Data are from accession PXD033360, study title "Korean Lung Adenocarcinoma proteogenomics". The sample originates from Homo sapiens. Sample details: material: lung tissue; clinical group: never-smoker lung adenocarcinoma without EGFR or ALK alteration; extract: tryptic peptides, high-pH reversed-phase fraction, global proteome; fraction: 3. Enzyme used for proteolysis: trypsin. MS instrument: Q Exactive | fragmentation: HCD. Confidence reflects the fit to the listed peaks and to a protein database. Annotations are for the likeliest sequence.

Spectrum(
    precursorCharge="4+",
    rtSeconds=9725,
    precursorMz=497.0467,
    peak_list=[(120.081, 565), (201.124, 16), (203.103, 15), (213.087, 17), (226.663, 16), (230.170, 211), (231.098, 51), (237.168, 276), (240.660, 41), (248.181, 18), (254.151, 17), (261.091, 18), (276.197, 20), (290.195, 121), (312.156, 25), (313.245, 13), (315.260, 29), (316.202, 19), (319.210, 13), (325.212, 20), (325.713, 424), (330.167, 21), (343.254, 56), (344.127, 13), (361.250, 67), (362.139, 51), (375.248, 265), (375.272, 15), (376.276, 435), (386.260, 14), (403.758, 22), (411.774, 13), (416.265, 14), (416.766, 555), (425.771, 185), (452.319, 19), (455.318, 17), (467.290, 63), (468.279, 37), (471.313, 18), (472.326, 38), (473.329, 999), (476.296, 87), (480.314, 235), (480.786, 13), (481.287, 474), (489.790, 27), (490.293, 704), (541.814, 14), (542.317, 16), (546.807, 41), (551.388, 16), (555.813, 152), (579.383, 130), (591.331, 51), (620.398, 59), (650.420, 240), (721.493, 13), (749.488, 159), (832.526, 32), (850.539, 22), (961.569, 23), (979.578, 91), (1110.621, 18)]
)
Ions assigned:
y1+ +K[+229.1629]	376.28
y2+ +P	473.33
y2++	237.17
y3+ +F	620.40
b1+ +[+229.1629]-I	343.25
b2+ +H	480.31
b2++	240.66
b3+ +V	579.38
b3++	290.20
b4+ +A	650.42
b4++	325.71
b5+ +V	749.49
b5++	375.25
b6+ +T	850.54
b6++	425.77
b7+ +E	979.58
b7++	490.29
b8+ +M	1110.62
b8++	555.81
b9++ +A	591.33
y2-H2O+	455.32
b6-H2O+	832.53
b6-H2O++	416.77
b7-H2O+	961.57
b7-H2O++	481.29
b8-H2O++	546.81
a1+	315.26
a2+	452.32
a3+	551.39
a5+	721.49
int. VT	201.12
int. TE-CO	203.10
int. TE-H2O	213.09
int. TE	231.10
int. EM	261.09
int. VTE-H2O	312.16
int. VTE	330.17
int. TEM-H2O	344.13
int. TEM	362.14
immonium F	120.08
cleaved tag	230.17
Candidate peptides:
1) [+229.1629]-IHVAVTEMAALFPK[+229.1629], probability 0.99
Monoisotopic mass: 1984.1585 Da
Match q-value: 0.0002
Protein: ARF GTPase-activating protein GIT2 (GIT2, Q14161)
Protein's organism: Homo sapiens
Neutral mass: 1984.158 Da
Order not shown by the fragments: A10-L11